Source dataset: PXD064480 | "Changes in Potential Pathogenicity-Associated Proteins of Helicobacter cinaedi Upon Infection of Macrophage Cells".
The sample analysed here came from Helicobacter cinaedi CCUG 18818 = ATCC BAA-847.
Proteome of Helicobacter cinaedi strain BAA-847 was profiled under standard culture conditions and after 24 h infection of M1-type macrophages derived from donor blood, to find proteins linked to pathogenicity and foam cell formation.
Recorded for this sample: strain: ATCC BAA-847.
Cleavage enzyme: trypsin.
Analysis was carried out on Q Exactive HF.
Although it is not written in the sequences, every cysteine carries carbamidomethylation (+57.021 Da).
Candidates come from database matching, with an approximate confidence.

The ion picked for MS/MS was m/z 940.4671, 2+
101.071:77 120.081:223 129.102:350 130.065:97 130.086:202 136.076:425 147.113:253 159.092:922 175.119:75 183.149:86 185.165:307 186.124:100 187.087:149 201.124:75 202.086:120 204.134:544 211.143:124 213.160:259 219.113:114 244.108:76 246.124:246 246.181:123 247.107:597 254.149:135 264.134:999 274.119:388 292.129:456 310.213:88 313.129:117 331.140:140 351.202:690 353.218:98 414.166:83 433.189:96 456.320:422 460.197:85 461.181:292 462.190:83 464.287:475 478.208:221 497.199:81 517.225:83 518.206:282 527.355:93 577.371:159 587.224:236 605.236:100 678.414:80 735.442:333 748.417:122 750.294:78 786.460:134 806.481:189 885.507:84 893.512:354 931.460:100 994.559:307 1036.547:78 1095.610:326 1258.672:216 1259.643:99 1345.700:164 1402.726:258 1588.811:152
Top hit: QYWGSYTTSAGTILFGK
ID confidence: 99%
Modified residues: none
Molecular formula: C88H126N20O26
Calculated mass: 1878.9152 Da
Matched intensity: 70%
Backbone bonds with an ion: 15 of 16
Protein's organism: Helicobacter cinaedi
Observed mass: 1878.920 Da
Interpreted peaks: [(147.113, "y(1)"), (204.134, "y(2)"), (351.202, "y(3)"), (464.287, "y(4)"), (577.371, "y(5)"), (678.414, "y(6)"), (735.442, "y(7)"), (806.481, "y(8)"), (893.512, "y(9)"), (994.559, "y(10)"), (1095.610, "y(11)"), (1258.672, "y(12)"), (1345.700, "y(13)"), (1402.726, "y(14)"), (1588.811, "y(15)"), (292.129, "b(2)"), (478.208, "b(3)"), (129.102, "y(1)-H2O"), (130.086, "y(1)-NH3"), (186.124, "y(2)-H2O"), (274.119, "b(2)-H2O"), (460.197, "b(3)-H2O"), (461.181, "b(3)-NH3"), (517.225, "b(4)-H2O"), (518.206, "b(4)-NH3"), (605.236, "b(5)-NH3"), (101.071, "a(1)"), (264.134, "a(2)"), (931.460, "precursor-H2O^2+"), (244.108, "int(WG)"), (313.129, "int(WGS-H2O)"), (331.140, "int(WGS)"), (120.081, "imm. F"), (136.076, "imm. Y"), (159.092, "imm. W")]